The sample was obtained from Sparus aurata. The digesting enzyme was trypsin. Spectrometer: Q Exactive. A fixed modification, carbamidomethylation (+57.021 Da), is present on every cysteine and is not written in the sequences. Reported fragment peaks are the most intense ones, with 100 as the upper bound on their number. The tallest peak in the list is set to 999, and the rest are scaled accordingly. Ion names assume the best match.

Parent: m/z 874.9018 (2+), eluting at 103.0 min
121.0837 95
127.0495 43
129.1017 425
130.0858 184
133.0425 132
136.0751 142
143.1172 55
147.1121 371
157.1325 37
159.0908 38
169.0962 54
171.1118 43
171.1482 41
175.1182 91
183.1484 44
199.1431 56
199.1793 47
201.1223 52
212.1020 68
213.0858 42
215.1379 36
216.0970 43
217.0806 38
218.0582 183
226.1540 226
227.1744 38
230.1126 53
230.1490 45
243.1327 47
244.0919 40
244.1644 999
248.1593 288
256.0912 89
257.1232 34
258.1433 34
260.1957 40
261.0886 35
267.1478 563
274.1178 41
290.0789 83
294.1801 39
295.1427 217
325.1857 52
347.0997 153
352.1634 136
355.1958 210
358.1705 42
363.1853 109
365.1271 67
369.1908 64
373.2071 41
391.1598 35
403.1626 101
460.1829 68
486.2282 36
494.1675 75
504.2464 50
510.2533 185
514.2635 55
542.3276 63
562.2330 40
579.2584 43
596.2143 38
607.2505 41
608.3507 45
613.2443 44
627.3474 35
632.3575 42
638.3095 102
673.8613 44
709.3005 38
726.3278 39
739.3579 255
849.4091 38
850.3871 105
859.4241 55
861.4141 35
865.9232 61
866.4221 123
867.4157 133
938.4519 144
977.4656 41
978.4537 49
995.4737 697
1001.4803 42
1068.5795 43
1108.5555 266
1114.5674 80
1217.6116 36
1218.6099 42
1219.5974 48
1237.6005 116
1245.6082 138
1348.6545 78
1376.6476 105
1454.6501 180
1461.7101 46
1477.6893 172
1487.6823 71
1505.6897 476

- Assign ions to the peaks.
  147.11 is y(1) | 248.16 is y(2) | 363.19 is y(3) | 510.25 is y(4) | 638.31 is y(5) | 739.36 is y(6) | 867.42 is y(7) | 938.45 is y(8) | 995.47 is y(9) | 1108.56 is y(10) | 1237.60 is y(11) | 1454.65 is y(13) | 295.14 is b(2) | 352.16 is b(3) | 129.10 is y(1)-H2O | 130.09 is y(1)-NH3 | 230.15 is y(2)-H2O | 849.41 is y(7)-H2O | 850.39 is y(7)-NH3 | 977.47 is y(9)-H2O | 978.45 is y(9)-NH3 | 1219.60 is y(11)-H2O | 267.15 is a(2) | 257.12 is GAQ internal | 347.10 is GCE internal | 358.17 is QTQ internal | 365.13 is FGC internal | 391.16 is QFD internal | 403.16 is CEL internal | 460.18 is GCEL internal | 494.17 is FGCE internal | 133.04 is Imm-C(cam)

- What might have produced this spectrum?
  1. FFGCELGAQTQFDTK - very strong, 99%
Probably co-isolated: EASDLLRSELMMEPK (2+, m/z 874.93): 244.16 is y(2) | 373.21 is y(3) | 504.25 is y(4) | 1001.48 is b(9) | 1114.57 is b(10) | 1245.61 is b(11) | 1376.65 is b(12) | 1505.69 is b(13)